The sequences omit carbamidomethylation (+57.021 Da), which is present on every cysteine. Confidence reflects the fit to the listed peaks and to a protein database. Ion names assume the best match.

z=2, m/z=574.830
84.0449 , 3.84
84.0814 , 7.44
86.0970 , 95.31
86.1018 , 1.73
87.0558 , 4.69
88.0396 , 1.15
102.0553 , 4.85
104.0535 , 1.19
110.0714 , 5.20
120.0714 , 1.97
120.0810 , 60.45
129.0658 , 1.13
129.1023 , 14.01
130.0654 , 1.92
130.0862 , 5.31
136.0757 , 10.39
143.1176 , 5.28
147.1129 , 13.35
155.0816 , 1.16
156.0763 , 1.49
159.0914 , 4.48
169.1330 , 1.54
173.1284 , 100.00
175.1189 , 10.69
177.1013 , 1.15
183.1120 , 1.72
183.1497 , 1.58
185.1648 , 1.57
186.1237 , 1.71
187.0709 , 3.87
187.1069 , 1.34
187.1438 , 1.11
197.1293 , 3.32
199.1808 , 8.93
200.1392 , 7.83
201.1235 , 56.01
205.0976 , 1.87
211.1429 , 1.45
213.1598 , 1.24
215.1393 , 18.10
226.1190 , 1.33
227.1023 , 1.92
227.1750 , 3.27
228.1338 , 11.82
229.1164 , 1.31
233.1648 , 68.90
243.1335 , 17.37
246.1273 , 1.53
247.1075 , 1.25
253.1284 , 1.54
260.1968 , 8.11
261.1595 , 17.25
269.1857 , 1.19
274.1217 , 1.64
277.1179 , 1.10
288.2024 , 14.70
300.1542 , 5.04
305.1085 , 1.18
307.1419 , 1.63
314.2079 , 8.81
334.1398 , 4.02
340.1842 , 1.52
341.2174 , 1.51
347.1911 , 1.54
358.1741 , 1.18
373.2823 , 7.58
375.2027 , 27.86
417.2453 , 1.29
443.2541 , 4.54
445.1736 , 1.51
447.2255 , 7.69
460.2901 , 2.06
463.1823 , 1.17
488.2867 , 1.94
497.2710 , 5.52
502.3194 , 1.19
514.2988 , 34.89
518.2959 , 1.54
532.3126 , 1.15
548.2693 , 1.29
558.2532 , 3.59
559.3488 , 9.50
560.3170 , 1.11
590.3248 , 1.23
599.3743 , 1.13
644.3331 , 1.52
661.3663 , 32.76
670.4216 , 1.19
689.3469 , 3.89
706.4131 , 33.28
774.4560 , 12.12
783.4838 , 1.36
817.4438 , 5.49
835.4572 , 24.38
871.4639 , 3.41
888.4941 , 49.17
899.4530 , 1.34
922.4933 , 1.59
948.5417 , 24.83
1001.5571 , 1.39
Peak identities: y1 147.1129, y2 260.1968, y3 373.2823, y4 502.3194, y5 559.3488, y6 706.4131, y7 835.4572, y8 948.5417, b2 201.1235, b3 314.2079, b4 443.2541, b5 590.3248, y1-H2O 129.1023, y1-NH3 130.0862, y7-H2O 817.4438, b2-H2O 183.1120, b8-H2O 871.4639, a2 173.1284, int(FG-CO) 177.1013, int(GE) 187.0709, int(LL-CO) 199.1808, int(FG) 205.0976, int(LE-CO) 215.1393, int(LL) 227.1750, int(LE) 243.1335, int(EF) 277.1179, int(GEL) 300.1542, int(EFG) 334.1398, int(LEFG) 447.2255, int(EFGE) 463.1823, imm. E-H2O 84.0449, imm. K-NH3 84.0814, imm. L/I 86.0970, imm. E 102.0553, imm. F 120.0810
Top hit: SLLEFGELIK (confidence 99%)
Calculated monoisotopic mass: 1147.6489 Da; Explained intensity: 59%; Organism: Psylliodes chrysocephalus; Observed mass: 1147.645 Da; Residues whose order the peaks leave open: S1-L2

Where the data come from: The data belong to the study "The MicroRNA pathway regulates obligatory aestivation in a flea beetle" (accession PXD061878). The material is from Psylliodes chrysocephalus. The peptides result from digestion with trypsin. For these measurements the instrument was Q Exactive and fragmentation was done by HCD.